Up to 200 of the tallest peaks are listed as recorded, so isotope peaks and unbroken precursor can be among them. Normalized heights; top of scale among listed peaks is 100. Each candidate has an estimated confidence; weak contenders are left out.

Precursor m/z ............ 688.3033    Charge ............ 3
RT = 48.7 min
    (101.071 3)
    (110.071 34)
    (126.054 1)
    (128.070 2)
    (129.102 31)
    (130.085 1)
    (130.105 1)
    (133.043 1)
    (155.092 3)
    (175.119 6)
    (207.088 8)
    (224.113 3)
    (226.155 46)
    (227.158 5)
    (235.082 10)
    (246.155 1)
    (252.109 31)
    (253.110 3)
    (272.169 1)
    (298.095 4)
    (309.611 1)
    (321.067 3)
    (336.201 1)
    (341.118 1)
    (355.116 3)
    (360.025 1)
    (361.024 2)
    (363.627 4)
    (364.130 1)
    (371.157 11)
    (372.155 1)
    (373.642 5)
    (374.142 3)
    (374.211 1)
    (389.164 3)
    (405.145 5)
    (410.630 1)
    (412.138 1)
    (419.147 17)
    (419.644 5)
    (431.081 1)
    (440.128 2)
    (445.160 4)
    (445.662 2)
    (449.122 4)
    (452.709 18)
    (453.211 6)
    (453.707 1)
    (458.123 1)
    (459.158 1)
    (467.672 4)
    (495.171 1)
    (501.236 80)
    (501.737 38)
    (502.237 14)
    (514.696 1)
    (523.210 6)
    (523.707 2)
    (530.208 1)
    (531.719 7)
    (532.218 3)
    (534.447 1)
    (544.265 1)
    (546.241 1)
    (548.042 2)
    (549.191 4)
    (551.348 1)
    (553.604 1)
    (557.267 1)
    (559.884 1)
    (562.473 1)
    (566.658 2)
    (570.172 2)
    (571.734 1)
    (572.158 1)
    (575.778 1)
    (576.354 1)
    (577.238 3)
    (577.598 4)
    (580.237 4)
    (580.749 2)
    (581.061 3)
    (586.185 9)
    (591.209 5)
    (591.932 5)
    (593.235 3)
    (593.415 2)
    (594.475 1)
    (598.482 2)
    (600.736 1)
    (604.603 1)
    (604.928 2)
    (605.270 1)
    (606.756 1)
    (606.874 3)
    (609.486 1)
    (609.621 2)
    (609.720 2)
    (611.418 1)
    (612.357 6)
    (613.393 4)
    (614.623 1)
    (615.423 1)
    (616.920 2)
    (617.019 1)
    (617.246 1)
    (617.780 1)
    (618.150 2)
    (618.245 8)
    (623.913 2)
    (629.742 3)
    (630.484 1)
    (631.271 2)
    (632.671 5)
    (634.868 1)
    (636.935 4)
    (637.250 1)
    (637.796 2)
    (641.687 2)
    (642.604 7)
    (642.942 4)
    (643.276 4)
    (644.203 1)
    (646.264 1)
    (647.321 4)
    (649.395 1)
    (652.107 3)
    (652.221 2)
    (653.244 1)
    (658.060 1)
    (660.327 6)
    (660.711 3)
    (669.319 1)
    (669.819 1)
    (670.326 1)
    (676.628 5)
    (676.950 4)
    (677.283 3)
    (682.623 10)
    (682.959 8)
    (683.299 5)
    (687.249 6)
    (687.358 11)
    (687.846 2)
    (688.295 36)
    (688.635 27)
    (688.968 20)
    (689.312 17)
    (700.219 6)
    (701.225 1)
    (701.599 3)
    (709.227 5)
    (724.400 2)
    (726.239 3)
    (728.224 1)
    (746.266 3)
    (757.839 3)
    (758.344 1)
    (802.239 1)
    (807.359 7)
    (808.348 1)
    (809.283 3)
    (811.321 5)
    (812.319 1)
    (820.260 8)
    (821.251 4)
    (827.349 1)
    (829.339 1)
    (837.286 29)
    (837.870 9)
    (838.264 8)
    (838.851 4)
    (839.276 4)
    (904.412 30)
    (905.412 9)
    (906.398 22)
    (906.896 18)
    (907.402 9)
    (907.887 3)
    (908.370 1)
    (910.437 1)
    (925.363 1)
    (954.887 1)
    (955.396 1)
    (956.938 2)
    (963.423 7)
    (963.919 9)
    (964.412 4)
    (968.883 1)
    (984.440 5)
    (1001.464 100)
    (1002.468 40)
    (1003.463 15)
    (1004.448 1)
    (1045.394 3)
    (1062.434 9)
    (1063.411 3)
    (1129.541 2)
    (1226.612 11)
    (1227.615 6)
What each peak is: 1001.464 y8, 501.236 y8++, 226.155 int(PK), 1002.468 y8 iso1, 501.737 y8++ iso1, 110.071 immonium H, 252.109 b2, 904.412 y7, 837.286 b6, 906.398 y14++, 452.709 y7++, 906.896 y14++ iso1, 419.147 b6++, 1003.463 y8 iso2, 502.237 y8++ iso2, 371.157 b3-H2O, 1226.612 y10, 235.082 b2-NH3, 682.623 prec-NH3+++, 907.402 y14++ iso2, 905.412 y7 iso1, 837.870 y13++, 1062.434 b8, 586.185 int(HC[+57.0215]C[+57.0215]Q), 963.919 y15++ iso1, 820.260 b6-NH3, 682.959 prec-NH3+++ iso1, 807.359 y6, 531.719 b8++, 963.423 y15++, 175.119 y1, 453.211 y7++ iso1, 523.210 b8-NH3++, 1227.615 y10 iso1, 709.227 b5, 984.440 y8-NH3, 227.158 int(PK) iso1, 683.299 prec-NH3+++ iso2, 647.321 y5, 298.095 int(HC[+57.0215]), 467.672 b7++, 964.412 y15++ iso2, 389.164 b3, 532.218 b8++ iso1, 101.071 immonium Q, 355.116 b5++, 224.113 a2, 321.067 int(C[+57.0215]C[+57.0215]), 253.110 b2 iso1, 523.707 b8-NH3++ iso1, 410.630 b6-NH3++, 374.211 y3, 670.326 y11-NH3++ iso2, 133.043 immonium C(cam), 571.734 b9-NH3++, 412.138 int(NHC[+57.0215]), 604.603 y14+++, 246.155 y2, 669.319 y11-NH3++, 459.158 b7-NH3++, 669.819 y11-NH3++ iso1
Leading candidate: HNHC[+57.0215]C[+57.0215]QPKPPC[+57.0215]C[+57.0215]IQAR [99%]
Molecular formula: C82H131N31O24S4; Precursor mass error: +0.7 ppm; Backbone bonds with an ion: 13 of 15; Order taken from the database: C12-I13

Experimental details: organism=Homo sapiens. Experimental condition: material: ejaculated spermatozoa. enzyme=trypsin. Spectra were acquired by HCD fragmentation.